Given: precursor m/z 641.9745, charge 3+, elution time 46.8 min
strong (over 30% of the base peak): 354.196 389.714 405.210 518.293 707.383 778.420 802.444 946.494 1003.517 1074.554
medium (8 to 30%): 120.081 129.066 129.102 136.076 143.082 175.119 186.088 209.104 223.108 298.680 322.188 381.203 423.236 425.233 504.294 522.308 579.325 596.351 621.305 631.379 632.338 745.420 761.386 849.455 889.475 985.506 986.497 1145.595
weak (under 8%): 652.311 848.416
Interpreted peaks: {"immonium F": 120.08, "y1": 175.12, "b5": 621.31, "y5": 632.34, "y12++": 652.31, "y6": 761.39, "y7": 848.42}
Plausible peptides:
1. KDVFMPPSSSSELQESR - strong, 90%
Modifications: none; Molecular formula: C81H130N22O30S; Monoisotopic mass: 1922.9044 Da; Error: -1.4 ppm; Share of listed intensity explained: 10%; Protein: Methyl-CpG-binding domain protein 4 (MBD4, O95243); Location: 186-202; Protein's organism: Homo sapiens
Further peaks fit a co-eluting peptide: AHLTVGQAAAGGSGNLLTER/3 at m/z 641.67, with b2 209.10, b3 322.19, y3 405.21, b4 423.24, y4 518.29, b5 522.31, b6 579.33, y5 631.38, b7 707.38, y6 745.42, b8 778.42, y7 802.44, b9 849.46, y8 889.48, y9 946.49, y10 1003.52, y11 1074.55, y12 1145.60

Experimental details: Taxonomy: Homo sapiens. The sample: strain: HEK-293T; material: nuclear extract; extract: mNeonGreen-Trap immunoprecipitation. The enzyme used for digestion was trypsin. Instrument used: Orbitrap Exploris 480. Fragmentation used: HCD.